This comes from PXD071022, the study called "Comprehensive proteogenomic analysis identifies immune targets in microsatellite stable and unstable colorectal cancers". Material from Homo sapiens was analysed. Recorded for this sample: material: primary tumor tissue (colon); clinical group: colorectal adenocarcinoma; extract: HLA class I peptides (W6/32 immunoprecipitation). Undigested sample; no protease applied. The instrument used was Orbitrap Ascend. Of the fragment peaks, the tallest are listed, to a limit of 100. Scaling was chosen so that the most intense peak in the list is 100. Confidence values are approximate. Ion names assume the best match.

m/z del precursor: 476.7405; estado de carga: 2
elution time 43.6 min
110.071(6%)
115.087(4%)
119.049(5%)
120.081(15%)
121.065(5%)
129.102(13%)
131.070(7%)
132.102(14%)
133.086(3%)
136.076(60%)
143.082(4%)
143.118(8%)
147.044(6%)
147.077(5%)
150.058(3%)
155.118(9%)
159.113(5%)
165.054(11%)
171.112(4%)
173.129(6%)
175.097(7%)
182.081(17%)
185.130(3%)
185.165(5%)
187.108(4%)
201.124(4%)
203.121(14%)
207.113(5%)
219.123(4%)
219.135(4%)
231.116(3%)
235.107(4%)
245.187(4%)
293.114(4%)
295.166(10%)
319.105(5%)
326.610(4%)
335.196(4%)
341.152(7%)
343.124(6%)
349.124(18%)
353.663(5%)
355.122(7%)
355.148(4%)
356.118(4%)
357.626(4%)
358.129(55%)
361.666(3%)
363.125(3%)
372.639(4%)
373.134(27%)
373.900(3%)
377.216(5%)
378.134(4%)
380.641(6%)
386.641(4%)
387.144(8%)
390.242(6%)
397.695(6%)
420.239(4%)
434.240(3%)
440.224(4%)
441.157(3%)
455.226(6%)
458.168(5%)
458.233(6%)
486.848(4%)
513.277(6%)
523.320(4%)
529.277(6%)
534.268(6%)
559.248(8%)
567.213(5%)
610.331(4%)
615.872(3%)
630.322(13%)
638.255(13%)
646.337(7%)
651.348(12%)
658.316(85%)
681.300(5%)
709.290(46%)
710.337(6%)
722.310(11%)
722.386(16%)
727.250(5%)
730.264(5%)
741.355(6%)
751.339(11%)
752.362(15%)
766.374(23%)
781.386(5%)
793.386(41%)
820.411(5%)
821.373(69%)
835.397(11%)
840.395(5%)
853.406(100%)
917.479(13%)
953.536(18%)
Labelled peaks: y1 +L (132.10), y2 +Y (295.17), y5 +RAE (651.35), y6 +D (766.37), y7 +S (853.41), b2 +VS (187.11), b4 +DR (458.23), b5 +A (529.28), b6 +E (658.32), b7 +Y (821.37), y7-H2O (835.40), b4-H2O (440.22), a2 (159.11), a6 (630.32), a7 (793.39), imm(Y) (136.08)
Candidate: VSDRAEYL
Probability correct: 99%
Modified residues: none; Formula: C41H65N11O15; Precursor error: +0.3 ppm; Share of listed intensity explained: 42%; Protein's organism: Homo sapiens; Neutral mass: 951.466 Da; Order not fixed by the main ion series: none